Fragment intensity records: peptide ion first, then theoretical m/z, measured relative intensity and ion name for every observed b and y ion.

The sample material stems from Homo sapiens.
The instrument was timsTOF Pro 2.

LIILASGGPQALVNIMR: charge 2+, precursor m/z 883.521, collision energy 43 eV
227.175[697] (b2)
306.159[479] (y2)
340.259[1000] (b3)
419.243[207] (y3)
453.344[590] (b4)
524.381[138] (b5)
533.286[609] (y4)
611.413[237] (b6)
632.355[213] (y5)
668.434[247] (b7)
725.456[160] (b8)
745.439[412] (y6)
816.476[370] (y7)
822.508[149] (b9)
944.535[192] (y8)
950.567[202] (b10)
1021.604[420] (b11)
1041.587[447] (y9)
1098.609[255] (y10)
1134.688[53] (b12)
1155.630[372] (y11)
1233.757[199] (b13)
1242.662[386] (y12)
1313.699[434] (y13)
1426.783[24] (y14)

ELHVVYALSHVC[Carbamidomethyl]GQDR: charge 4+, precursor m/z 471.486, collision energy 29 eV
380.193[730] (b3)
418.204[484] (y3)
436.196[434] (y7²⁺)
475.226[311] (y4)
479.261[1000] (b4)
479.712[457] (y8²⁺)
536.254[521] (y9²⁺)
571.772[489] (y10²⁺)
578.330[411] (b5)
635.257[858] (y5)
653.304[498] (y11²⁺)
704.856[41] (b12²⁺)
734.325[562] (y6)
812.430[256] (b7)
871.384[288] (y7)
958.416[269] (y8)
1071.500[132] (y9)
1142.537[343] (y10)

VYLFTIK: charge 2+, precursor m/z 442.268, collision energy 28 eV
260.197[295] (y2)
361.245[219] (y3)
508.313[194] (y4)
621.397[694] (y5)
784.460[1000] (y6)

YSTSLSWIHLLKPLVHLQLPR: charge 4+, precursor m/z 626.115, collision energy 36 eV
251.103[84] (b2)
352.150[274] (b3)
382.232[713] (y6²⁺)
385.256[332] (y3)
488.309[206] (y8²⁺)
513.314[161] (y4)
536.835[368] (y9²⁺)
600.882[358] (y10²⁺)
626.398[335] (y5)
657.424[248] (y11²⁺)
713.966[197] (y12²⁺)
715.396[284] (b12²⁺)
763.457[871] (y6)
782.496[1000] (y13²⁺)
839.038[323] (y14²⁺)
862.526[319] (y7)
932.078[335] (y15²⁺)
938.462[213] (b8)
938.528[132] (b16²⁺)
975.594[190] (y16²⁺)
975.610[303] (y8)
1072.663[377] (y9)
1075.652[239] (y18²⁺)
1200.758[242] (y10)
1313.842[29] (y11)
1563.985[129] (y13)

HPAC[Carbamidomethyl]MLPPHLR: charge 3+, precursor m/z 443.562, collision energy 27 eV
466.187[514] (b4)
522.315[1000] (y4)
597.227[534] (b5)
619.367[270] (y5)
710.311[365] (b6)

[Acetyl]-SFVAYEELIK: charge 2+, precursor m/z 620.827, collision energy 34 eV
260.197[353] (y2)
277.118[304] (b2)
373.281[377] (y3)
376.187[382] (b3)
447.224[451] (b4)
502.324[240] (y4)
631.366[721] (y5)
739.330[270] (b6)
794.429[755] (y6)
865.467[1000] (y7)
868.372[549] (b7)
964.535[103] (y8)
1111.603[88] (y9)

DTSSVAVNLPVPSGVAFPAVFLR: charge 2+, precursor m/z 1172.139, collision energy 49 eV
288.203[114] (y2)
561.251[835] (b6)
605.377[734] (y5)
660.320[620] (b7)
702.430[646] (y6)
774.363[607] (b8)
849.498[646] (y7)
887.447[595] (b9)
920.535[1000] (y8)
1260.710[595] (y12)

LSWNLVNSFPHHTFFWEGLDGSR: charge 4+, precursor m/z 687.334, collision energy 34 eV
302.656[638] (y6²⁺)
319.172[350] (y3)
434.199[362] (y4)
501.246[439] (b4)
547.283[251] (y5)
604.305[1000] (y6)
614.330[212] (b5)
713.398[218] (b6)
726.339[344] (y12²⁺)
733.348[178] (y7)
827.441[123] (b7)
843.395[365] (y14²⁺)
914.452[196] (b15²⁺)
914.473[156] (b8)
919.427[166] (y8)
960.445[371] (y16²⁺)
1017.466[245] (y17²⁺)
1061.542[123] (b9)
1066.495[147] (y9)
1067.000[304] (y18²⁺)
1072.013[322] (b17²⁺)
1100.524[160] (b18²⁺)
1180.564[307] (y20²⁺)
1214.579[135] (b20²⁺)
1295.653[150] (b11)
1314.611[28] (y11)

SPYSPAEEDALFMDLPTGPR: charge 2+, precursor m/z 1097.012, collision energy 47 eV
348.155[450] (b3)
435.187[535] (b4)
603.277[667] (b6)
640.378[1000] (y6)
755.405[729] (y7)
886.445[783] (y8)
1033.514[411] (y9)
1146.598[473] (y10)
1332.662[287] (y12)
1438.620[582] (b13)

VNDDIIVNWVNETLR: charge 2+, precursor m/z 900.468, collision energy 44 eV
288.203[322] (y2)
329.146[322] (b3)
389.251[356] (y3)
444.173[648] (b4)
518.293[431] (y4)
557.257[1000] (b5)
632.336[456] (y5)
670.341[956] (b6)
731.405[960] (y6)
769.409[579] (b7)
883.452[426] (b8)
917.484[535] (y7)
1031.527[401] (y8)
1069.531[302] (b9)
1130.595[510] (y9)
1243.679[45] (y10)
1356.763[322] (y11)
1586.817[248] (y13)